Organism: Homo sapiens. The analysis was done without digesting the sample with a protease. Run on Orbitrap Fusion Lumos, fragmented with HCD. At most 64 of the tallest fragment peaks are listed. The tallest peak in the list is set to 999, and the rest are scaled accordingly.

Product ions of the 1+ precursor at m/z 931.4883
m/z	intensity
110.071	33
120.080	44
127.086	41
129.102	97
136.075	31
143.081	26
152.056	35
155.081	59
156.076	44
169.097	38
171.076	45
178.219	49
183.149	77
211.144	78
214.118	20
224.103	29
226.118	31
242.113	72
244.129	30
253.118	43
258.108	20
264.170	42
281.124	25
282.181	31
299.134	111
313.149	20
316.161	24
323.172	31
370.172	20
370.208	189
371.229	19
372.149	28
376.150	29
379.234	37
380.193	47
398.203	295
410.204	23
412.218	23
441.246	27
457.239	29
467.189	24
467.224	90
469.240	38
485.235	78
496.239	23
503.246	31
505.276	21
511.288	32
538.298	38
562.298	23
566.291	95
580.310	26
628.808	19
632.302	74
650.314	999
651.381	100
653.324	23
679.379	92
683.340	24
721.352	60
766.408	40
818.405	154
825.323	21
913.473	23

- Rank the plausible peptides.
  IPAPGSGVSF
Estimated confidence: high

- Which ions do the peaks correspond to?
  imm(F)	120.08
int. PG-28	127.09
int. PG	155.08
int. PA	169.10
a2	183.15
b2	211.14
int. PGS-18	224.10
int. APG	226.12
int. PGS	242.11
int. SGV	244.13
y2	253.12
b3	282.18
int. PGSG	299.13
int. APGS	313.15
int. PAPG	323.17
b4	379.23
int. PGSGV	398.20
int. PAPGS	410.20
int. PAPGSG	467.22
int. PGSGVS	485.24
y5	496.24
b6-18	505.28
b7-18	562.30
b7	580.31
y7-18	632.30
y7	650.31
a8	651.38
b8	679.38
y8	721.35
b9	766.41
y9	818.41
p-18	913.47

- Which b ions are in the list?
  b2, b3, b4, b7, b8 and b9.